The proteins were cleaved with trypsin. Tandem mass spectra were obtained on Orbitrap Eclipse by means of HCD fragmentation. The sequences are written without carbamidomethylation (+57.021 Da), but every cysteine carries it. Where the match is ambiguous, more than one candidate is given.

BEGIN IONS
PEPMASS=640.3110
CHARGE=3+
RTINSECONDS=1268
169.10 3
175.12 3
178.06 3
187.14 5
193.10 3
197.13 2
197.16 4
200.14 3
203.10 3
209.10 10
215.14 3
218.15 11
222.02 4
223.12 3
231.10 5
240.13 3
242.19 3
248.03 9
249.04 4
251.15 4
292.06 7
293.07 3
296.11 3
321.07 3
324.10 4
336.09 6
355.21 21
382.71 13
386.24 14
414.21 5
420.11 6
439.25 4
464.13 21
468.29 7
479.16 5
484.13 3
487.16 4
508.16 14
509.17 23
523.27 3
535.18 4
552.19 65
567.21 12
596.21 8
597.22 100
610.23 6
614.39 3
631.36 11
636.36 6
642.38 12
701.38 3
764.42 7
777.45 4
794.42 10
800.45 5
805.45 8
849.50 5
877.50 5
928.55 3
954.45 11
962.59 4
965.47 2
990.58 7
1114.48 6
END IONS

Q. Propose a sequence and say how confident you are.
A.
1) KITELGYCCYYIHAK [0.99]

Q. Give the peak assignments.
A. 218.15 [y2] | 355.21 [y3] | 468.29 [y4] | 631.36 [y5] | 794.42 [y6] | 954.45 [y7] | 1114.48 [y8] | 242.19 [b2] | 642.38 [b6] | 805.45 [b7] | 965.47 [b8] | 200.14 [y2-H2O] | 614.39 [a6] | 777.45 [a7]